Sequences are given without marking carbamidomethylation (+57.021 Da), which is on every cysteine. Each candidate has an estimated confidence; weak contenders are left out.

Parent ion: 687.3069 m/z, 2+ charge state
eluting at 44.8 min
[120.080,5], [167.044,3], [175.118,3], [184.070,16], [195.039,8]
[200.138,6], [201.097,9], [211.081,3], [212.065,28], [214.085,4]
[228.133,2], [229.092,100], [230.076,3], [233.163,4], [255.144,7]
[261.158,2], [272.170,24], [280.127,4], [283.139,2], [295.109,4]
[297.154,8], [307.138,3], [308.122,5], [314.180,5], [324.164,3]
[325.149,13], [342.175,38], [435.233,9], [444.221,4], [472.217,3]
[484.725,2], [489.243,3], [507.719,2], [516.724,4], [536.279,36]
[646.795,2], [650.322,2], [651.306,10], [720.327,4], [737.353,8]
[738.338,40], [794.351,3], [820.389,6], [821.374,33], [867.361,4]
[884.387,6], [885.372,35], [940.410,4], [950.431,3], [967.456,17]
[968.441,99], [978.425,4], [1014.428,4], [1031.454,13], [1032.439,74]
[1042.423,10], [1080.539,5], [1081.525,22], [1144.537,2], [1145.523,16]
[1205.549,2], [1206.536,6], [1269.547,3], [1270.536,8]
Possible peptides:
#1 NNIFM(ox)SN(deam)TYPR | firm
Mods: oxidation on M5 and deamidation on N7; Chemical formula: C59H88N16O20S; Calculated mass: 1372.6082 Da; Error: -6.5 ppm; Backbone bonds with an ion: 9 of 10; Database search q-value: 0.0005; From protein: Myeloperoxidase (Mpo, P11247); Organism: Mus musculus; Residues the ladder does not order: none
Fragment ions: b2 (229.092); y8-64 (968.441); y8 (1032.439); y6 (738.338); b3 (342.175); y4 (536.279); y7 (885.372); y7-64 (821.374); b2-17 (212.065); y2 (272.170); y9-64 (1081.525); y9 (1145.523); b3-17 (325.149); y5 (651.306); y3 (435.233); a2 (201.097); y2-17 (255.144); NI-28 internal (200.138); immonium F (120.080); a3 (314.180); y6-18 (720.327); y8^2 (516.724); IF-28 internal (233.163); y7-18 (867.361); y8-18 (1014.428); FM(ox) internal (295.109); b2-18 (211.081); y1 (175.118); b4-17 (472.217); b4 (489.243); b3-18 (324.164); y8-64^2 (484.725); NI internal (228.133); IF internal (261.158); y8-18^2 (507.719)

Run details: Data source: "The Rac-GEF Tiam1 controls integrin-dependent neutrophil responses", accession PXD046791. The sample is from Mus musculus. Sample details: material: neutrophils; treatment: fMLP; bait GST-Rac1-G15A; extract: GST-Rac1-G15A pull-down, high-pH reversed-phase fractions. Proteins were digested with trypsin. The mass spectrometer used was Orbitrap Fusion Lumos, with HCD as the fragmentation method.